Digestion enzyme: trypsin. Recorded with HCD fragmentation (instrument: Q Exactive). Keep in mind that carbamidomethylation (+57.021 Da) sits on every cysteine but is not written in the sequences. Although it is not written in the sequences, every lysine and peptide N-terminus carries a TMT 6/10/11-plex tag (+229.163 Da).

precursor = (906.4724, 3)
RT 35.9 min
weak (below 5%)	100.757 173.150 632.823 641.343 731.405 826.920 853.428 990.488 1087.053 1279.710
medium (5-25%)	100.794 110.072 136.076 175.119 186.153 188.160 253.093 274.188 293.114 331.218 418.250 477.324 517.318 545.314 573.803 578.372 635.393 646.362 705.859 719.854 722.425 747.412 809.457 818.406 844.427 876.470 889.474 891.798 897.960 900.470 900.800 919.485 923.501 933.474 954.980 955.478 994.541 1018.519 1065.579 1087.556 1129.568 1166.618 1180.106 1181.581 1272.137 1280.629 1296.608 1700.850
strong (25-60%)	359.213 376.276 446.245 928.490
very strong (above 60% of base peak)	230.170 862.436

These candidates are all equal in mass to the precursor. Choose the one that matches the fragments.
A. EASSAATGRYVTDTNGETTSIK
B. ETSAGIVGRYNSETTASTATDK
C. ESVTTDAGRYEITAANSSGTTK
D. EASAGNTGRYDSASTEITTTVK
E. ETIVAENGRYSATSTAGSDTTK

C = ESVTTDAGRYEITAANSSGTTK.

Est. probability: 0.99
Ion assignments:
- 136.076: imm Y
- 230.170: whole tag
- 293.114: YE internal
- 331.218: a1
- 359.213: b1
- 376.276: y1
- 418.250: a2
- 446.245: b2
- 477.324: y2
- 517.318: a3
- 545.314: b3
- 573.803: b9 2+
- 578.372: y3
- 635.393: y4
- 646.362: b4
- 719.854: b11 2+
- 722.425: y5
- 747.412: b5
- 809.457: y6
- 818.406: b13-NH3 2+
- 826.920: b13 2+
- 844.427: b6-H2O
- 853.428: b14-H2O 2+
- 862.436: b6
- 897.960: b15 2+
- 900.470: p-H2O 3+
- 900.800: p-NH3 3+
- 919.485: y16-H2O 2+
- 923.501: y7
- 928.490: y16 2+
- 933.474: b7
- 954.980: b16 2+
- 955.478: b16 2+ isotope
- 990.488: b8
- 994.541: y8
- 1065.579: y9
- 1087.053: y19 2+
- 1087.556: y19 2+ isotope
- 1129.568: b9-NH3
- 1166.618: y10
- 1180.106: y21 2+
- 1279.710: y11